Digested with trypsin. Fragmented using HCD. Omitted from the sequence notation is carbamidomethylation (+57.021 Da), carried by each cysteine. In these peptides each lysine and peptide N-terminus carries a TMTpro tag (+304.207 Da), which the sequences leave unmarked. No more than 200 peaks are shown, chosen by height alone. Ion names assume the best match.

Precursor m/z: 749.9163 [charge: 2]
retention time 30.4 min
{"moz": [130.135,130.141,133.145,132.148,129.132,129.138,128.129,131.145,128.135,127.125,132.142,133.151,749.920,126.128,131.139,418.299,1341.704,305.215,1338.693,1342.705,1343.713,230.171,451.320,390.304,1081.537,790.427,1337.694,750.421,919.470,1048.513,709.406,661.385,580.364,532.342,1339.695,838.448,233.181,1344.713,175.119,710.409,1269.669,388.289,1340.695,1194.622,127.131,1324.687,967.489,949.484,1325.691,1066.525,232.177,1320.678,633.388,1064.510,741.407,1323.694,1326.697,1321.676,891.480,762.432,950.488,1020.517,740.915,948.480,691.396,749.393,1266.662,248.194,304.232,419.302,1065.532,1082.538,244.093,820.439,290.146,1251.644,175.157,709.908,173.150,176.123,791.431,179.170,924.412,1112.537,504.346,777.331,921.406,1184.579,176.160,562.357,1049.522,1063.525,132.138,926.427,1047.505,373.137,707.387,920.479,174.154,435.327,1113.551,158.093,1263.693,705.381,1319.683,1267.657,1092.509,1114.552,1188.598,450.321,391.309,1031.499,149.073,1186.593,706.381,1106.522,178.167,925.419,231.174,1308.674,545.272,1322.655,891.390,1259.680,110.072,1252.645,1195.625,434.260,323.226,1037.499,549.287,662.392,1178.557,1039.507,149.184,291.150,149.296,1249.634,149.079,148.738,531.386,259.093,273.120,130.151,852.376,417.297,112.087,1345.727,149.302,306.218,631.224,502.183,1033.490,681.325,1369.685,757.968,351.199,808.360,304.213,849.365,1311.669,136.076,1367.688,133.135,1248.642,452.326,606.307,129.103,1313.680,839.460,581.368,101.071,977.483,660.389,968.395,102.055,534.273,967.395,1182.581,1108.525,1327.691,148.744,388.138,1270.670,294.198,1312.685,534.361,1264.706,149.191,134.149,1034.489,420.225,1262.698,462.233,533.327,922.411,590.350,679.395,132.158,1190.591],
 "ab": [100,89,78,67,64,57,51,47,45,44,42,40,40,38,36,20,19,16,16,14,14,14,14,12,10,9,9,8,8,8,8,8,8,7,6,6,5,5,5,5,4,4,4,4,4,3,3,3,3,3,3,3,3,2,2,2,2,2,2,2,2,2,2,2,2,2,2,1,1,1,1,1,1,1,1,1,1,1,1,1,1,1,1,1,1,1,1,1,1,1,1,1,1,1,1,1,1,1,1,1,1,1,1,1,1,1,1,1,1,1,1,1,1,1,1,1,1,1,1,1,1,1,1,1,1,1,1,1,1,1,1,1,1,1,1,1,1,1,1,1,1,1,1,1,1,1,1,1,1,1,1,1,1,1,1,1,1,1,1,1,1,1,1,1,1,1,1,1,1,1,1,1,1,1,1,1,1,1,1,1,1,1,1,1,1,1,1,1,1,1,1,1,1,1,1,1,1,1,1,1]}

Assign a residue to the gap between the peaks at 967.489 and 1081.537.
The separation is 114.048, consistent with asparagine (N) at residue mass 114.043.

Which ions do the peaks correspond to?
- immonium E, 102.055
- tag reporter, 126.128
- tag reporter, 127.125
- tag reporter, 127.131
- tag reporter, 128.129
- tag reporter, 128.135
- tag reporter, 129.132
- tag reporter, 129.138
- tag reporter, 130.135
- tag reporter, 130.141
- tag reporter, 131.139
- tag reporter, 131.145
- tag reporter, 132.138
- tag reporter, 132.142
- tag reporter, 132.148
- tag reporter, 133.145
- tag reporter, 133.151
- tag reporter, 134.149
- internal-NE, 244.093
- internal-EE, 259.093
- tag ion, 305.215
- tag ion iso1, 306.218
- internal-NEE, 373.137
- internal-EEE, 388.138
- a1, 390.304
- a1 iso1, 391.309
- b1, 418.299
- b1 iso1, 419.302
- y1, 451.320
- y1 iso1, 452.326
- internal-NEEE, 502.183
- a2, 504.346
- b2, 532.342
- y2-H2O, 562.357
- y2, 580.364
- y2 iso1, 581.368
- a3, 633.388
- b3, 661.385
- b3 iso1, 662.392
- y3-H2O, 691.396
- y3, 709.406
- y3 iso1, 710.409
- p-H2O²⁺, 740.915
- p-NH3²⁺, 741.407
- p²⁺, 749.920
- p²⁺ iso1, 750.421
- a4, 762.432
- b4, 790.427
- b4 iso1, 791.431
- y4-H2O, 820.439
- y4, 838.448
- a5, 891.480
- b5, 919.470
- b5 iso1, 920.479
- y5-H2O, 949.484
- y5-H2O iso1, 950.488
- y5, 967.489
- a6, 1020.517
- b6, 1048.513
- b6 iso1, 1049.522
- y6-H2O, 1063.525
- y6-NH3, 1064.510
- y6, 1081.537
- y6 iso1, 1082.538

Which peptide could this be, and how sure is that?
#1 INEEEEK [confident]

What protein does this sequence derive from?
Protein SREK1IP1 (SREK1IP1, Q8N9Q2, Homo sapiens), residues 70 to 76.